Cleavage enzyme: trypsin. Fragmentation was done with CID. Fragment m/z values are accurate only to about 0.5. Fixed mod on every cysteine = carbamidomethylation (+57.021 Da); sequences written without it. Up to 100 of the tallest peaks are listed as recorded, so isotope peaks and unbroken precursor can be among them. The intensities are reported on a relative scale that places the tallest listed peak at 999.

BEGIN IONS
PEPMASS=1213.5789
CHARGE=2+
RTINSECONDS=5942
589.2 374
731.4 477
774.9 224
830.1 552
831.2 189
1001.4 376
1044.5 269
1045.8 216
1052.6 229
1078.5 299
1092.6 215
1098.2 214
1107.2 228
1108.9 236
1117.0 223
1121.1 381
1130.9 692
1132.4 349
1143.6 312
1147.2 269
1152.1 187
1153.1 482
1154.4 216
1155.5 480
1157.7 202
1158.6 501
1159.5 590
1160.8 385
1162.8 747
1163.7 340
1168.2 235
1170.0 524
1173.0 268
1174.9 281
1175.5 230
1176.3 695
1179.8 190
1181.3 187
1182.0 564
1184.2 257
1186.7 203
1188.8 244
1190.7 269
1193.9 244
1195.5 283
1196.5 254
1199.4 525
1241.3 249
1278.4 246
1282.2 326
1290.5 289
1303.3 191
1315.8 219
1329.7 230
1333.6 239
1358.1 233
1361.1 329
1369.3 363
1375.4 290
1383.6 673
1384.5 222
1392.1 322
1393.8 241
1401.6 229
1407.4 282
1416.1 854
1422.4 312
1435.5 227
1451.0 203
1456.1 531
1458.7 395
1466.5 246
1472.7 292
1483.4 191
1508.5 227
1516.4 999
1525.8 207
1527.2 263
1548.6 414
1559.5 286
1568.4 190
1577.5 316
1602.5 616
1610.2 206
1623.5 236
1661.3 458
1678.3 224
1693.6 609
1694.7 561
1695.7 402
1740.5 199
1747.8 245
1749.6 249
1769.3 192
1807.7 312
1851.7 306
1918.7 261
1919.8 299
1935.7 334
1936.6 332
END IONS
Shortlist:
#1 TASEMVLADDN[Deamidated]FSTIVAAVEEGR - outside chance, 35%
Neutral mass: 2425.143 Da
Labelled peaks: 1694.7 is y16+ | 830.1 is y8+ | 731.4 is y7+ | 589.2 is y5+ | 1807.7 is y17+ | 1919.8 is b19-H2O+ isotope | 1044.5 is y10+ | 1918.7 is b19-H2O+ | 1749.6 is b17-NH3+ | 1278.4 is y12+ or b12-NH3+ | 1466.5 is b14-NH3+ | 1393.8 is y13+ | 1623.5 is y15+ | 1508.5 is y14+ | 1483.4 is b14+ | 831.2 is y8+ isotope